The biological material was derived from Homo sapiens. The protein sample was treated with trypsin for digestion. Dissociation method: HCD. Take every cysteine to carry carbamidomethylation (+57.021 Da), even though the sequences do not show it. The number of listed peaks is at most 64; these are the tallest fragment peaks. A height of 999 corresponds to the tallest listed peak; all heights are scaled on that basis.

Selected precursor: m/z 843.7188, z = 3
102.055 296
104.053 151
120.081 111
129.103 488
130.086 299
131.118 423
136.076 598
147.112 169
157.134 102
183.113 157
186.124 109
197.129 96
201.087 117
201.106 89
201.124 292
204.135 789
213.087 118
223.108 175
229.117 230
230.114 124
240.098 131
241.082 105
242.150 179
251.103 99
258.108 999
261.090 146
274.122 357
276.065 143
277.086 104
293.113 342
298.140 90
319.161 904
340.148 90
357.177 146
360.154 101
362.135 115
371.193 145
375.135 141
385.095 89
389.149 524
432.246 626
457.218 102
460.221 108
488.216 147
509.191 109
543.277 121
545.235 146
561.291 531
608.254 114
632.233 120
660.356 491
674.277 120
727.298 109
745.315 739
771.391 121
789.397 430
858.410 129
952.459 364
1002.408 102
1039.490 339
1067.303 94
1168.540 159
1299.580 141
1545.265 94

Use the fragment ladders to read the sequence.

In neutral form, the 3+ precursor at m/z 843.7188 has a mass of 2528.135 Da.

y series read C-terminus first; origin at water plus a proton (19.018):
y1 147.112: +128.094 = K
y2 204.135: +57.023 = G
y3 319.161: +115.026 = D
y4 432.246: +113.085 = L/I
y5 561.291: +129.045 = E
y6 660.356: +99.065 = V
y7 789.397: +129.041 = E
y8 952.459: +163.062 = Y
y9 1039.490: +87.031 = S
y10 1168.540: +129.050 = E
Last y -> MH+ (whole peptide): 1360.60 = an open gap

b series (read from the N-terminus; start 1.007, a proton):
b2 274.122: +273.115 = possibly C(+57.02) + L/I, or S + W (order not shown)
b3 389.149: +115.027 = D
b4 488.216: +99.067 = V
b5 545.235: +57.019 = G
b6 674.277: +129.042 = E
b7 745.315: +71.038 = A
b8 858.410: +113.095 = L/I

Across the two ladders, b 858.410 to the complement of y 1168.540: 503.20 = an open gap

Partial sequence: <273.115>DVGEAL<503.20>ESYEVELDGK. Each L may be isoleucine.

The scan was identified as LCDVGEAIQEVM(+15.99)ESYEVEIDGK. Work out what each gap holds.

Gap 273.115 -> LC(+57.02) (273.115)
Gap 503.20 -> QEVM(+15.99) (503.205)
Peptide mass: 2528.130 Da (calculated).

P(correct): 0.99
Labelled peaks:
147.11	y1
204.14	y2
319.16	y3
432.25	y4
561.29	y5
660.36	y6
789.40	y7
952.46	y8
1039.49	y9
1168.54	y10
274.12	b2
389.15	b3
488.22	b4
545.24	b5
674.28	b6
745.32	b7
858.41	b8
129.10	y1-18
130.09	y1-17
186.12	y2-18
543.28	y5-18
771.39	y7-18
727.30	b7-18
460.22	a4
201.09	int EA
201.12	int EV-28
223.11	int SY-28
229.12	int EV
230.11	int QE-28
240.10	int QE-18
242.15	int IQ
251.10	int SY
258.11	int QE
276.07	int CD
277.09	int M(+15.99)E
293.11	int YE
357.18	int QEV
371.19	int IQE
375.14	int CDV
509.19	int ESYE
102.06	E immonium
104.05	M immonium
136.08	Y immonium